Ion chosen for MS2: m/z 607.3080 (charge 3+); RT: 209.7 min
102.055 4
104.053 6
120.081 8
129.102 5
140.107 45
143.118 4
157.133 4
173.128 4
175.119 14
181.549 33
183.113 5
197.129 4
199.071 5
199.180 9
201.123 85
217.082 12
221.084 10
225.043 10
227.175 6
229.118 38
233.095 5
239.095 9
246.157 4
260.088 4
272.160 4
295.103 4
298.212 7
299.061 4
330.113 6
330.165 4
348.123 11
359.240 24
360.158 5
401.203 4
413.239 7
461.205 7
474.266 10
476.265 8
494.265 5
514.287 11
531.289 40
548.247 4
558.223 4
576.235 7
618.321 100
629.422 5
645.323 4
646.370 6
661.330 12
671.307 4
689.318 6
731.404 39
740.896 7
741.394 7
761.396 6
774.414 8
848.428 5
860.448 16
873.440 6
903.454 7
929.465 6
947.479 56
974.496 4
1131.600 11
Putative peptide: DLMTDLK[Propionyl]SEISGDLAR
P(correct): 90%
Other contenders: n/a
Modifications: propionylation on K7; Chemical formula: C76H130N20O29S; Mass error: -0.6 ppm; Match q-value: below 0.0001; Protein's organism: Homo sapiens; Observed mass: 1818.902 Da; Stretches of unproven order: D1-L2
Peak labels:
102.055 4 imm E
104.053 6 imm M
120.081 8 ?
129.102 5 ?
140.107 45 ?
143.118 4 ?
157.133 4 ?
173.128 4 ?
175.119 14 y1+
181.549 33 ?
183.113 5 ?
197.129 4 ?
199.071 5 int(TD-H2O)
199.180 9 ?
201.123 85 a2+
217.082 12 int(TD)
221.084 10 ?
225.043 10 ?
227.175 6 ?
229.118 38 b2+
233.095 5 int(MT)
239.095 9 ?
246.157 4 y2+
260.088 4 int(SGD)
272.160 4 int(K[Propionyl]S)
295.103 4 ?
298.212 7 int(LK[Propionyl])
299.061 4 ?
330.113 6 int(MTD-H2O)
330.165 4 int(TDL)
348.123 11 int(MTD)
359.240 24 y3+
360.158 5 b3+
401.203 4 int(K[Propionyl]SE)
413.239 7 int(DLK[Propionyl])
461.205 7 b4+
474.266 10 y4+
476.265 8 ?
494.265 5 ?
514.287 11 int(TDLK[Propionyl])
531.289 40 y5+
548.247 4 ?
558.223 4 b5-H2O+
576.235 7 b5+
618.321 100 y6+
629.422 5 ?
645.323 4 b11++
646.370 6 ?
661.330 12 ?
671.307 4 b6-H2O+
689.318 6 b6+
731.404 39 y7+
740.896 7 ?
741.394 7 ?
761.396 6 ?
774.414 8 ?
848.428 5 ?
860.448 16 y8+
873.440 6 b7+
903.454 7 ?
929.465 6 y9-H2O+
947.479 56 y9+
974.496 4 ?
1131.600 11 y10+

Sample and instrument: Species in the dataset: Escherichia coli and Homo sapiens. Sample details: strain: A549; material: cells; treatment: 4% formaldehyde fixation; dose: 1 mM labeling reagent; time: 30 min labeling; medium: Ham's F-12K with 10% FBS. Proteolytic enzyme: trypsin. Mass spectrometer: Orbitrap Eclipse. Fragmentation method: HCD.